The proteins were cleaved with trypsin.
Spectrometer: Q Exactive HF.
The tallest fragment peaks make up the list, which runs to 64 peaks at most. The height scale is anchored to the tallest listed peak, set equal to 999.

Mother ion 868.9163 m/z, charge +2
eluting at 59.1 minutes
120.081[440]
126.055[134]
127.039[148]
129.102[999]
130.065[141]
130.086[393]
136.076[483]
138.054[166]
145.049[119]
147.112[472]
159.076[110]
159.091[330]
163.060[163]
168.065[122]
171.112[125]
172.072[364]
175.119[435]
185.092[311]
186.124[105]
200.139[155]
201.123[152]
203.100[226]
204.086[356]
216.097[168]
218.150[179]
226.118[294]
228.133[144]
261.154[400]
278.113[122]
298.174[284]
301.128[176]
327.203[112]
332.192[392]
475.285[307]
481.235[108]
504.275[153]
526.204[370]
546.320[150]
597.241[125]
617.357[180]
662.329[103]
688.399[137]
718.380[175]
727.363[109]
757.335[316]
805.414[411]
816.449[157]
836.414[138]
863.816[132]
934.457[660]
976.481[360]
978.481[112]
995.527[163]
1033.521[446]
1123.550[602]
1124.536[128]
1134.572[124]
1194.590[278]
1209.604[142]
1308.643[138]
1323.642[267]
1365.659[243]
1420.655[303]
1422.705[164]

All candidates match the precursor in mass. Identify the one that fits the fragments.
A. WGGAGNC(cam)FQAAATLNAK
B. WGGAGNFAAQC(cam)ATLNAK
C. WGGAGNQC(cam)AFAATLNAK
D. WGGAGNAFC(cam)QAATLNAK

D = WGGAGNAFC(cam)QAATLNAK. Tally of matched b and y ions: 10 for A, 10 for B, 10 for C and 13 for D.

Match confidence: 99%
Peak assignments:
- 147.112: y1+
- 218.150: y2+
- 332.192: y3+
- 546.320: y5+
- 617.357: y6+
- 688.399: y7+
- 816.449: y8+
- 976.481: y9+
- 1123.550: y10+
- 1194.590: y11+
- 1308.643: y12+
- 1365.659: y13+
- 301.128: b3+
- 129.102: y1-H2O+
- 130.086: y1-NH3+
- 200.139: y2-H2O+
- 201.123: y2-NH3+
- 526.204: b6-NH3+
- 597.241: b7-NH3+
- 120.081: immonium F
- 159.091: immonium W